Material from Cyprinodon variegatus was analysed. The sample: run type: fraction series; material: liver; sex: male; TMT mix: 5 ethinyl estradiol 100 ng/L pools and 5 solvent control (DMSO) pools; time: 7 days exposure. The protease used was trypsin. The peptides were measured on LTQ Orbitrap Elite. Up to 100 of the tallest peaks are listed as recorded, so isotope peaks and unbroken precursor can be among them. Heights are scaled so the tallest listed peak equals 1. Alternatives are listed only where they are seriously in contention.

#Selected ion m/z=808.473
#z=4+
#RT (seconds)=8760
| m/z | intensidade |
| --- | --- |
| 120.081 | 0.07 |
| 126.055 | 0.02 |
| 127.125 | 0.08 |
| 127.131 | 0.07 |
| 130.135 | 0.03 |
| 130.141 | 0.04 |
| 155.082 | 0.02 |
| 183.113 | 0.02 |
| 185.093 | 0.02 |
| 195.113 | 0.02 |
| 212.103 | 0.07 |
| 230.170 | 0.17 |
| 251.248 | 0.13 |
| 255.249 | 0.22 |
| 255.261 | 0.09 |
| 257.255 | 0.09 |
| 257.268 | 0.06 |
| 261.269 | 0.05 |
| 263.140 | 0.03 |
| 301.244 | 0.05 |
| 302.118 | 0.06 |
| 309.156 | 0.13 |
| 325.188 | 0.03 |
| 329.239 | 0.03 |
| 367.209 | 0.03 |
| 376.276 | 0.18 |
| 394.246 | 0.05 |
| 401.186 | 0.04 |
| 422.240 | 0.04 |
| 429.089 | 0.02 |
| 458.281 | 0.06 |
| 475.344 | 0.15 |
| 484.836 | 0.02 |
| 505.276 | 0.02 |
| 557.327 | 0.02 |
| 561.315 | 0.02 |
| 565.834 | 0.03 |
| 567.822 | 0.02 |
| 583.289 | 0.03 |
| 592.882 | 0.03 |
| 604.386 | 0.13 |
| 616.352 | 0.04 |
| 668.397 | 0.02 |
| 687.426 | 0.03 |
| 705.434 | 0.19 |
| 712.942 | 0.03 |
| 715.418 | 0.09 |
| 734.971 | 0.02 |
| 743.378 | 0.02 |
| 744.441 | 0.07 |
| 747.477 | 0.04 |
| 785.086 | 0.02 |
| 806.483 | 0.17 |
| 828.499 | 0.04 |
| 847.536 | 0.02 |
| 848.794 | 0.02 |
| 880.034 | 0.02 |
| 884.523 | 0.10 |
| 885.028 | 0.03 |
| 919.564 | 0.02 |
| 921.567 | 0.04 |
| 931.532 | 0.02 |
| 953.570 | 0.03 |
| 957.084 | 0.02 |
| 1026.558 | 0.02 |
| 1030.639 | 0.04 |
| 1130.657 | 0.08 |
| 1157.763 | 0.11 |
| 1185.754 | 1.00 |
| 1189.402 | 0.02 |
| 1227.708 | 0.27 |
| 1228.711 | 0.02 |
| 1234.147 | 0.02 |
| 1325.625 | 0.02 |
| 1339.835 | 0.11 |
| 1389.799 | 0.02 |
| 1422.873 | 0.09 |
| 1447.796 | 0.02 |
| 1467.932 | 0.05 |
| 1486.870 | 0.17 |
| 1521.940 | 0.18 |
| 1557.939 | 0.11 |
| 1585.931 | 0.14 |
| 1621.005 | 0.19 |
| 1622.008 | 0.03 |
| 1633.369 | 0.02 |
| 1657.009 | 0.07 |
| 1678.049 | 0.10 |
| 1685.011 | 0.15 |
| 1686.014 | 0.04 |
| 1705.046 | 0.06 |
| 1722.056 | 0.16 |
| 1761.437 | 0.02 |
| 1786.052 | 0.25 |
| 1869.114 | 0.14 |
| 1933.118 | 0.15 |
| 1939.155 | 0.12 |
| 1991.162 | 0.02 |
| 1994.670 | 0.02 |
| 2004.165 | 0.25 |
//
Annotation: 376.276 y1 +K[TMT6plex] | 475.344 y2 +V | 604.386 y3 +E | 705.434 y4 +T | 806.483 y5 +T | 919.564 y6 +L | 1130.657 y8 +PN | 565.834 y8(2+) | 1227.708 y9 +P | 329.239 b1 +[TMT6plex]-V | 458.281 b2 +E | 616.352 b4 +TG | 715.418 b5 +V | 828.499 b6 +L | 1185.754 b7 +K[TMT6plex] | 1339.835 b9 +PG | 1486.870 b10 +M[Oxidation] | 1585.931 b11 +V | 1685.011 b12 +V | 1786.052 b13 +T | 1933.118 b14 +F | 2004.165 b15 +A | 687.426 y4-18 | 557.327 y8-17(2+) | 1422.873 b10-64 | 1521.940 b11-64 | 1621.005 b12-64 | 1722.056 b13-64 | 884.523 b13-18(2+) | 1869.114 b14-64 | 301.244 a1 | 1157.763 a7 | 1557.939 a11 | 1657.009 a12 | 155.082 internal PG | 195.113 internal PP | 212.103 internal PN | 302.118 internal PGM[Oxidation] | 309.156 internal PPN | 325.188 internal PNL | 401.186 internal PGM[Oxidation]V | 422.240 internal PPNL | 120.081 imm. F | 230.170 tag ion | 127.125 reporter ion | 127.131 reporter ion | 130.135 reporter ion | 130.141 reporter ion | 885.028 b13-18(2+)+i | 1228.711 y9+i | 1622.008 b12-64+i | 1686.014 b12+i
Proposed sequence: [TMT6plex]-VETGVLK[TMT6plex]PGM[Oxidation]VVTFAPPNLTTEVK[TMT6plex] (98%)
Modified residues: a TMT 6/10/11-plex tag on the N-terminus, a TMT 6/10/11-plex tag on K7, oxidation on M10 and a TMT 6/10/11-plex tag on K24
Calculated monoisotopic mass: 3229.8605 Da
Precursor neutral mass: 3229.863 Da